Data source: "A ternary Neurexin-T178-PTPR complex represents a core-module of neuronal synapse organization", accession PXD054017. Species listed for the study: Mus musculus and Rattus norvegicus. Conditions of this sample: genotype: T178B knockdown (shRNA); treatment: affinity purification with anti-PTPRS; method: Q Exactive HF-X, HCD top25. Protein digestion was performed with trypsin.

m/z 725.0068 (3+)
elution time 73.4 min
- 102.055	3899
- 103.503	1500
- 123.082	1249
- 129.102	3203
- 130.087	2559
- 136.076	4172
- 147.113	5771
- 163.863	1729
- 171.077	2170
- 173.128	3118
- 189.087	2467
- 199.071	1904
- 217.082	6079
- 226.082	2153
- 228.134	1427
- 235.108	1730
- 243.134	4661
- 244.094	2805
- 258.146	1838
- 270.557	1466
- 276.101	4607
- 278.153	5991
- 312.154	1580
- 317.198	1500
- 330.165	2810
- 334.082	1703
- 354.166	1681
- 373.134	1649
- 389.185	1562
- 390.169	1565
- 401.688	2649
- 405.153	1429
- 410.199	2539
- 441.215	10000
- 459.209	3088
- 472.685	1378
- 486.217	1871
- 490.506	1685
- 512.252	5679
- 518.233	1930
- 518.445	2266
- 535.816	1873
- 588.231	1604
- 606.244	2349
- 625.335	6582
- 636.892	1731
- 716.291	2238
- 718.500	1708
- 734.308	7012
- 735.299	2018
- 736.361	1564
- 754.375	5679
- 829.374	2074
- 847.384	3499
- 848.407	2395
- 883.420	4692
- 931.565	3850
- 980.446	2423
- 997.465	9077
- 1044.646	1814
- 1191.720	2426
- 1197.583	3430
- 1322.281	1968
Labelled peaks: y1 at 147.113, y2 at 278.153, y3 at 441.215, y4 at 512.252, y5 at 625.335, y6 at 754.375, y7 at 883.420, y8 at 997.465, y10 at 1197.583, b2 at 217.082, b3 at 330.165, b4 at 459.209, b5 at 606.244, b6 at 734.308, b7 at 847.384, y1-H2O at 129.102, y1-NH3 at 130.087, y6-H2O at 736.361, y8-NH3 at 980.446, b2-H2O at 199.071, b3-H2O at 312.154, b5-H2O at 588.231, b6-H2O at 716.291, b7-H2O at 829.374, a2 at 189.087, internal NE-H2O at 226.082, internal LN at 228.134, internal AY at 235.108, internal LE at 243.134, internal NE at 244.094, internal M(+15.99)Q at 276.101, internal NEE at 373.134, internal M(+15.99)QI at 389.185, internal LEM(+15.99) at 390.169, internal LNEE at 486.217, immonium E at 102.055, immonium Y at 136.076
Suggested sequence: TDLEM(+15.99)QIESLNEELAYMK (99%)
Calculated monoisotopic mass: 2171.9966 Da
Error: +0.9 ppm
Backbone bonds with an ion: 15 of 17
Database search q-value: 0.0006
Measured neutral mass: 2171.999 Da
Order not fixed by the main ion series: T1-D2, S9-L10